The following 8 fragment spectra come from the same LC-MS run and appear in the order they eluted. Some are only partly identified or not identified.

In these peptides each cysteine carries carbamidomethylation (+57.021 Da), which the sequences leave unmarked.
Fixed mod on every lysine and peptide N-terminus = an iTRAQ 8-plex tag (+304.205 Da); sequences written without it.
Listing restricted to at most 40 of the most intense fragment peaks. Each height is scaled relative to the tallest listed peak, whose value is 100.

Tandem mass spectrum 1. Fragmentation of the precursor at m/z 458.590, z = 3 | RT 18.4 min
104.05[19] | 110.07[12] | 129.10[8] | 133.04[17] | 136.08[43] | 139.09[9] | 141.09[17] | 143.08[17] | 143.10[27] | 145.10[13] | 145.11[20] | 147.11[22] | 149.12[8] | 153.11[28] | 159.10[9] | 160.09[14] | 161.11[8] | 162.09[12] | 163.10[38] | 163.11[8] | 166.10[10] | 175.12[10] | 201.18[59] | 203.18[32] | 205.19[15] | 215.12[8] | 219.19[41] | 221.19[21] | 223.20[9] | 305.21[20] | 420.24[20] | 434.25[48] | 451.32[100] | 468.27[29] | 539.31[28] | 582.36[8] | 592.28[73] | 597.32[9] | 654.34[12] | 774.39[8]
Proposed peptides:
#1 N(deam)GDISMK, probability 95%
Organism: Microcystis aeruginosa
Assigned peaks:
104.05[19] [immonium M] | 110.07[12] [?] | 129.10[8] [?] | 133.04[17] [?] | 136.08[43] [?] | 139.09[9] [?] | 141.09[17] [?] | 143.08[17] [?] | 143.10[27] [?] | 145.10[13] [?] | 145.11[20] [?] | 147.11[22] [?] | 149.12[8] [?] | 153.11[28] [?] | 159.10[9] [?] | 160.09[14] [?] | 161.11[8] [?] | 162.09[12] [?] | 163.10[38] [?] | 163.11[8] [?] | 166.10[10] [?] | 175.12[10] [?] | 201.18[59] [?] | 203.18[32] [?] | 205.19[15] [?] | 215.12[8] [?] | 219.19[41] [?] | 221.19[21] [?] | 223.20[9] [?] | 305.21[20] [?] | 420.24[20] [b(1)] | 434.25[48] [?] | 451.32[100] [y(1)] | 468.27[29] [?] | 539.31[28] [?] | 582.36[8] [y(2)] | 592.28[73] [b(3)] | 597.32[9] [?] | 654.34[12] [?] | 774.39[8] [b(5)-H2O]

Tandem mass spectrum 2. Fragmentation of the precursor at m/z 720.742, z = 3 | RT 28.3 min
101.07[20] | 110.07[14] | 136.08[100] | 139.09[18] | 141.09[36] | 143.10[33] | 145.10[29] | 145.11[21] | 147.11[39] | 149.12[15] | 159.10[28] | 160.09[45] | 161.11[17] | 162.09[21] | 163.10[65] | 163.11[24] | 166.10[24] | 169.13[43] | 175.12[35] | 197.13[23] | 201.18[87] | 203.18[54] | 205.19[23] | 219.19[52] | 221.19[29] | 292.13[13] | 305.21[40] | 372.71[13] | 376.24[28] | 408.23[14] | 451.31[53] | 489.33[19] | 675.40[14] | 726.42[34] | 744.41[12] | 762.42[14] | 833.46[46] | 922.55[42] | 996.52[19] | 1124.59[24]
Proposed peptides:
#1 ALGESAYQIPVSSTK at M+1, probability 99%
Organism: Microcystis aeruginosa
Assigned peaks:
101.07[20] [immonium Q] | 110.07[14] [?] | 136.08[100] [immonium Y] | 139.09[18] [?] | 141.09[36] [?] | 143.10[33] [?] | 145.10[29] [?] | 145.11[21] [?] | 147.11[39] [?] | 149.12[15] [?] | 159.10[28] [?] | 160.09[45] [?] | 161.11[17] [?] | 162.09[21] [?] | 163.10[65] [?] | 163.11[24] [?] | 166.10[24] [?] | 169.13[43] [?] | 175.12[35] [?] | 197.13[23] [?] | 201.18[87] [?] | 203.18[54] [?] | 205.19[23] [?] | 219.19[52] [?] | 221.19[29] [?] | 292.13[13] [?] | 305.21[40] [cleaved tag] | 372.71[13] [?] | 376.24[28] [b(1)] | 408.23[14] [?] | 451.31[53] [y(1)] | 489.33[19] [b(2)] | 675.40[14] [b(4)] | 726.42[34] [y(4)] | 744.41[12] [b(5)-H2O] | 762.42[14] [b(5)] | 833.46[46] [b(6)] | 922.55[42] [y(6)] | 996.52[19] [b(7)] | 1124.59[24] [b(8)]

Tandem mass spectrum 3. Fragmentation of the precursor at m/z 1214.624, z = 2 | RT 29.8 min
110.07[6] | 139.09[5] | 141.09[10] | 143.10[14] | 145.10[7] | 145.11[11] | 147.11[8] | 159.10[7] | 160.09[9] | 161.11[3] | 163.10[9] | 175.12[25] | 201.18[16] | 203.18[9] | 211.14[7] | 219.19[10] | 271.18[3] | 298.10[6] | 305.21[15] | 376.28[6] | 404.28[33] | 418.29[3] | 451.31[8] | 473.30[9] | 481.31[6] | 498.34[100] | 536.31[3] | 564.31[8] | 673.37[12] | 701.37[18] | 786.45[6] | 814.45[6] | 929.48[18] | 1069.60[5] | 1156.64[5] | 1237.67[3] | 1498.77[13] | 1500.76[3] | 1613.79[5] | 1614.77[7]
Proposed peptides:
#1 VCHLN(deam)TCPAGVATQDPLLR at M+1, probability 90%
Organism: Microcystis aeruginosa
Assigned peaks:
110.07[6] [immonium H] | 139.09[5] [?] | 141.09[10] [?] | 143.10[14] [?] | 145.10[7] [?] | 145.11[11] [?] | 147.11[8] [?] | 159.10[7] [?] | 160.09[9] [?] | 161.11[3] [?] | 163.10[9] [?] | 175.12[25] [y(1)] | 201.18[16] [?] | 203.18[9] [?] | 211.14[7] [int. PL] | 219.19[10] [?] | 271.18[3] [y(2)-NH3] | 298.10[6] [int. CH] | 305.21[15] [?] | 376.28[6] [a(1)] | 404.28[33] [b(1)] | 418.29[3] [?] | 451.31[8] [?] | 473.30[9] [?] | 481.31[6] [y(4)-NH3] | 498.34[100] [y(4)] | 536.31[3] [a(2)] | 564.31[8] [b(2)] | 673.37[12] [a(3)] | 701.37[18] [b(3)] | 786.45[6] [a(4)] | 814.45[6] [b(4)] | 929.48[18] [b(5)] | 1069.60[5] [y(10)] | 1156.64[5] [?] | 1237.67[3] [y(12)] | 1498.77[13] [y(14)] | 1500.76[3] [?] | 1613.79[5] [y(15)] | 1614.77[7] [?]

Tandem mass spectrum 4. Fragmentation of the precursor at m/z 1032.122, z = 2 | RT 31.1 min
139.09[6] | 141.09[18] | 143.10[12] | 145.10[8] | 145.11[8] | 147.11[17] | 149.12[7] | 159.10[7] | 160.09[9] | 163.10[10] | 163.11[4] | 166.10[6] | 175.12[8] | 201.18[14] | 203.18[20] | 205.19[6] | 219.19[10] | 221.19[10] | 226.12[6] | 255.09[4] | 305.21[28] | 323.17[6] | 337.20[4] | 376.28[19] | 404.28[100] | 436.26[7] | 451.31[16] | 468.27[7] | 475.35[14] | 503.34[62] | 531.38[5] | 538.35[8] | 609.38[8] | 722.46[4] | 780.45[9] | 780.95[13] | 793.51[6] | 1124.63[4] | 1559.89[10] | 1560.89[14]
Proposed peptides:
#1 VVPPQITTEALASK at M+1, probability 99%
Organism: Microcystis aeruginosa
Assigned peaks:
139.09[6] [?] | 141.09[18] [?] | 143.10[12] [?] | 145.10[8] [?] | 145.11[8] [?] | 147.11[17] [?] | 149.12[7] [?] | 159.10[7] [?] | 160.09[9] [?] | 163.10[10] [?] | 163.11[4] [?] | 166.10[6] [?] | 175.12[8] [?] | 201.18[14] [?] | 203.18[20] [?] | 205.19[6] [?] | 219.19[10] [?] | 221.19[10] [?] | 226.12[6] [?] | 255.09[4] [?] | 305.21[28] [cleaved tag] | 323.17[6] [int. PPQ] | 337.20[4] [?] | 376.28[19] [a(1)] | 404.28[100] [b(1)] | 436.26[7] [?] | 451.31[16] [y(1)] | 468.27[7] [?] | 475.35[14] [a(2)] | 503.34[62] [b(2)] | 531.38[5] [?] | 538.35[8] [y(2)] | 609.38[8] [y(3)] | 722.46[4] [y(4)] | 780.45[9] [y(12)++] | 780.95[13] [y(12)++ 13C] | 793.51[6] [y(5)] | 1124.63[4] [y(8)] | 1559.89[10] [y(12)] | 1560.89[14] [y(12) 13C]

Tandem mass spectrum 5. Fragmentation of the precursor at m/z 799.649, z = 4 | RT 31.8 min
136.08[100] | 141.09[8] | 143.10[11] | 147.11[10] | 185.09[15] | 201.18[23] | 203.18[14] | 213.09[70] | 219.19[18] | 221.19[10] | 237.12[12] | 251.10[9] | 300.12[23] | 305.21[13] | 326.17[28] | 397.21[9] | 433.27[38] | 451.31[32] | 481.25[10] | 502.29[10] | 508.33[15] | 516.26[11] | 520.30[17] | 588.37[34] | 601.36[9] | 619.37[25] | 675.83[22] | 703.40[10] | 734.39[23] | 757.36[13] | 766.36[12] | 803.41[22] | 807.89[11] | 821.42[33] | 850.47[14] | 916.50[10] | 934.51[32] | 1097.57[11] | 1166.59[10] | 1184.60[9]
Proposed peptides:
#1 QSVN(deam)SIYSPDLATYGAEDQFDHK at M+1, probability 90%
Organism: Microcystis aeruginosa
Assigned peaks:
136.08[100] [immonium Y] | 141.09[8] [?] | 143.10[11] [?] | 147.11[10] [?] | 185.09[15] [int. SP] | 201.18[23] [?] | 203.18[14] [?] | 213.09[70] [int. PD] | 219.19[18] [?] | 221.19[10] [?] | 237.12[12] [?] | 251.10[9] [int. YS] | 300.12[23] [int. SPD] | 305.21[13] [cleaved tag] | 326.17[28] [int. PDL] | 397.21[9] [int. PDLA] | 433.27[38] [b(1)] | 451.31[32] [y(1)] | 481.25[10] [y(5)-NH3++] | 502.29[10] [b(2)-H2O] | 508.33[15] [?] | 516.26[11] [?] | 520.30[17] [b(2)] | 588.37[34] [y(2)] | 601.36[9] [b(3)-H2O] | 619.37[25] [b(3)] | 675.83[22] [y(9)++] | 703.40[10] [y(3)] | 734.39[23] [b(4)] | 757.36[13] [y(10)++] | 766.36[12] [?] | 803.41[22] [b(5)-H2O] | 807.89[11] [y(11)++] | 821.42[33] [b(5)] | 850.47[14] [y(4)] | 916.50[10] [b(6)-H2O] | 934.51[32] [b(6)] | 1097.57[11] [b(7)] | 1166.59[10] [b(8)-H2O] | 1184.60[9] [b(8)]

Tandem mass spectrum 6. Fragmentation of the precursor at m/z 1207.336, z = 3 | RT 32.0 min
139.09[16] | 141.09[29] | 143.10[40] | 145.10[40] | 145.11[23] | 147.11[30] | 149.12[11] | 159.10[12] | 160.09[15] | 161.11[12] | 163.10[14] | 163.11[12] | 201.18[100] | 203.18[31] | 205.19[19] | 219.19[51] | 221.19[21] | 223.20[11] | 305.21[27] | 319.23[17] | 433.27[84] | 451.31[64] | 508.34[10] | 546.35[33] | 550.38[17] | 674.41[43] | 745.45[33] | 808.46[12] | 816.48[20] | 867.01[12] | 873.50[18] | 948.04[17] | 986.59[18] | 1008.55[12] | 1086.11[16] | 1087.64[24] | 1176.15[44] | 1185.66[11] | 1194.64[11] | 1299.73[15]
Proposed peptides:
#1 QLQAAGLTPDKYPVM(ox)SVSVAEEEVK at M+2, probability 99%
Organism: Microcystis aeruginosa
Assigned peaks:
139.09[16] [?] | 141.09[29] [?] | 143.10[40] [?] | 145.10[40] [?] | 145.11[23] [?] | 147.11[30] [?] | 149.12[11] [?] | 159.10[12] [?] | 160.09[15] [?] | 161.11[12] [?] | 163.10[14] [?] | 163.11[12] [?] | 201.18[100] [?] | 203.18[31] [?] | 205.19[19] [?] | 219.19[51] [?] | 221.19[21] [?] | 223.20[11] [?] | 305.21[27] [cleaved tag] | 319.23[17] [?] | 433.27[84] [b(1)] | 451.31[64] [y(1)] | 508.34[10] [?] | 546.35[33] [b(2)] | 550.38[17] [y(2)] | 674.41[43] [b(3)] | 745.45[33] [b(4)] | 808.46[12] [y(4)] | 816.48[20] [b(5)] | 867.01[12] [?] | 873.50[18] [b(6)] | 948.04[17] [b(12)++] | 986.59[18] [b(7)] | 1008.55[12] [y(6)] | 1086.11[16] [?] | 1087.64[24] [b(8)] | 1176.15[44] [?] | 1185.66[11] [?] | 1194.64[11] [y(8)] | 1299.73[15] [b(10)]

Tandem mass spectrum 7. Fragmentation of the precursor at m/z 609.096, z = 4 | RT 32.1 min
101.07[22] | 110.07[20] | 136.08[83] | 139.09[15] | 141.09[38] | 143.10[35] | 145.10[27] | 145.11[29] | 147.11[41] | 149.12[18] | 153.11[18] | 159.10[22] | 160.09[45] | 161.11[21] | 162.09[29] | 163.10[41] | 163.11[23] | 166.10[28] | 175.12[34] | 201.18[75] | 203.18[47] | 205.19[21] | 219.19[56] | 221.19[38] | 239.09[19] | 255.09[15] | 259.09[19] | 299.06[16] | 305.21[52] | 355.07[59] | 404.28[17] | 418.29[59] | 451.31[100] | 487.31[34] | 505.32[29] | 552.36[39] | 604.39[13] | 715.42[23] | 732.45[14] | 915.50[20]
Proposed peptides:
#1 ISVQSNNN(deam)LLIGSAYTK at M+2, probability 35%
#2 ISVQSNN(deam)NLLIGSAYTK at M+2, probability 25%
#3 ISVQSN(deam)NNLLIGSAYTK at M+2, probability 20%
#4 ISVQSNNNLLIGSAYTK at M+3, probability 5%
Organism: Microcystis aeruginosa
Assigned peaks under the best match:
101.07[22] [immonium Q] | 110.07[20] [?] | 136.08[83] [immonium Y] | 139.09[15] [?] | 141.09[38] [?] | 143.10[35] [?] | 145.10[27] [?] | 145.11[29] [?] | 147.11[41] [?] | 149.12[18] [?] | 153.11[18] [?] | 159.10[22] [?] | 160.09[45] [?] | 161.11[21] [?] | 162.09[29] [?] | 163.10[41] [?] | 163.11[23] [?] | 166.10[28] [?] | 175.12[34] [?] | 201.18[75] [?] | 203.18[47] [?] | 205.19[21] [?] | 219.19[56] [?] | 221.19[38] [?] | 239.09[19] [?] | 255.09[15] [?] | 259.09[19] [?] | 299.06[16] [?] | 305.21[52] [cleaved tag] | 355.07[59] [?] | 404.28[17] [?] | 418.29[59] [b(1)] | 451.31[100] [y(1)] | 487.31[34] [b(2)-H2O] | 505.32[29] [b(2)] | 552.36[39] [y(2)] | 604.39[13] [b(3)] | 715.42[23] [y(3)] | 732.45[14] [b(4)] | 915.50[20] [?]

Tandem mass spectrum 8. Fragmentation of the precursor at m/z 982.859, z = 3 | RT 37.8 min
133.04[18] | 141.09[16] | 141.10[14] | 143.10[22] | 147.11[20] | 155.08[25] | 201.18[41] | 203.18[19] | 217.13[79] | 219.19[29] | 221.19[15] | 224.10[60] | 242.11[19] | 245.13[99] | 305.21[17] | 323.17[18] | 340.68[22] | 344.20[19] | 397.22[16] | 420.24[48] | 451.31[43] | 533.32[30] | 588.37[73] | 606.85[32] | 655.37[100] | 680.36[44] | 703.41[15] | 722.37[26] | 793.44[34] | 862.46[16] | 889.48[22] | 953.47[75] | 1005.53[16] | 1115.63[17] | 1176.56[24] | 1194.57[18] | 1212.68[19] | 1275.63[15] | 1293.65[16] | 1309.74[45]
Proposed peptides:
#1 DIM(ox)LCPGSVPFVPPGIEIDHK at M+1, probability 99%
Organism: Microcystis aeruginosa
Assigned peaks:
133.04[18] [immonium C(cam)] | 141.09[16] [?] | 141.10[14] [?] | 143.10[22] [?] | 147.11[20] [?] | 155.08[25] [int. PG] | 201.18[41] [?] | 203.18[19] [?] | 217.13[79] [int. PF-CO] | 219.19[29] [?] | 221.19[15] [?] | 224.10[60] [int. PGS-H2O] | 242.11[19] [int. PGS] | 245.13[99] [int. PF] | 305.21[17] [cleaved tag] | 323.17[18] [?] | 340.68[22] [?] | 344.20[19] [int. VPF] | 397.22[16] [?] | 420.24[48] [b(1)] | 451.31[43] [y(1)] | 533.32[30] [b(2)] | 588.37[73] [y(2)] | 606.85[32] [y(8)++] | 655.37[100] [y(9)++] | 680.36[44] [b(3)] | 703.41[15] [y(3)] | 722.37[26] [?] | 793.44[34] [b(4)] | 862.46[16] [?] | 889.48[22] [b(5)-CH4SO] | 953.47[75] [b(5)] | 1005.53[16] [?] | 1115.63[17] [y(7)] | 1176.56[24] [b(8)-H2O] | 1194.57[18] [b(8)] | 1212.68[19] [y(8)] | 1275.63[15] [b(9)-H2O] | 1293.65[16] [b(9)] | 1309.74[45] [y(9)]

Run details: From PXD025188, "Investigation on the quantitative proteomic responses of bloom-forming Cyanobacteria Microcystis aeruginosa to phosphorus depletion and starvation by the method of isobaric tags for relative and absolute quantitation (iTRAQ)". The sample was taken from Microcystis aeruginosa. Sample conditions: strain: FACHB-905; material: cells; medium: BG-11 with varied phosphorus; time: 7 days; mixed conditions: phosphorus 5.4 mg/L (2 replicates), 0.054 mg/L (3 replicates), 0 mg/L (3 replicates); fraction: SCX fraction 9. The proteins had been digested by trypsin. MS instrument: Q Exactive HF | fragmentation: HCD.